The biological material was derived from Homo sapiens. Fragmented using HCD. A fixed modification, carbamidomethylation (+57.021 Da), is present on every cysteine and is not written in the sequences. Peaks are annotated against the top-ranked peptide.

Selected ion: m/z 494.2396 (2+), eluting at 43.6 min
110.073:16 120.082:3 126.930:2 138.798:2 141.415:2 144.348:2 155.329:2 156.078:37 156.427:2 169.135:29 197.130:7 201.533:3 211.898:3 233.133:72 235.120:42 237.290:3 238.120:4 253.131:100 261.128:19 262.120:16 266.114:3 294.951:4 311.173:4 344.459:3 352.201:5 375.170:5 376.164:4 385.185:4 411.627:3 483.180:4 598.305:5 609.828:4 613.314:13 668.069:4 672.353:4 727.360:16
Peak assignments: immonium H = 110.073, immonium F = 120.082, y1 = 156.078, b2-CH4SO = 197.130, a2 = 233.133, y2-H2O = 235.120, y2 = 253.131, b2 = 261.128, internal NF = 262.120, b3-CH4SO = 311.173, y3 = 352.201, b3 = 375.170, internal NFN = 376.164, y5 = 613.314, y6 = 727.360
Putative peptide: M[Oxidation]LNFNVPH
ID confidence: 99%
PTMs: oxidation on M1
Monoisotopic mass: 986.4644 Da
Precursor mass error: +0.3 ppm
Bonds covered: 5 of 7
Protein's organism: Homo sapiens
Observed mass: 986.465 Da
Stretches of unproven order: M1-L2, F4-N5